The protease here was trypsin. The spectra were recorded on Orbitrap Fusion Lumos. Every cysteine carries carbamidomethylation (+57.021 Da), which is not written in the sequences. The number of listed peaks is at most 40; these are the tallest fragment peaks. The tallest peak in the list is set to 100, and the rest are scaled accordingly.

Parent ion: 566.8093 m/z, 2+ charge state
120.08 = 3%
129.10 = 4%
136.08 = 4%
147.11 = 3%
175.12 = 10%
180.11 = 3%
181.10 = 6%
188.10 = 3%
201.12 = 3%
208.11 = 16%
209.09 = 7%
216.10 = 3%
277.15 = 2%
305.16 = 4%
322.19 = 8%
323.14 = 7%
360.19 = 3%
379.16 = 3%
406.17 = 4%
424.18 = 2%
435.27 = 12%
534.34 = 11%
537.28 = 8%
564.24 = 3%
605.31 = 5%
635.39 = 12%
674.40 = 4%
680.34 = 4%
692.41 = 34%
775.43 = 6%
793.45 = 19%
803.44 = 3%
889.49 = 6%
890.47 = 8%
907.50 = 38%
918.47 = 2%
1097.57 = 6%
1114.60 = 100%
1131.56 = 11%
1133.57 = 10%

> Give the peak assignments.
120.08 immonium F | 175.12 y_1 | 188.10 internal NT-CO | 201.12 internal TV | 208.11 b_2-H2O | 209.09 b_2-NH3 | 216.10 internal NT | 305.16 y_2-NH3 | 322.19 y_2 | 323.14 b_3-NH3 | 424.18 b_4-NH3 | 435.27 y_3 | 534.34 y_4 | 635.39 y_5 | 674.40 y_6-H2O | 680.34 b_7-H2O | 692.41 y_6 | 793.45 y_7 | 889.49 y_8-H2O | 890.47 y_8-NH3 | 907.50 y_8

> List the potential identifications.
  QPNTGTVLFR	confident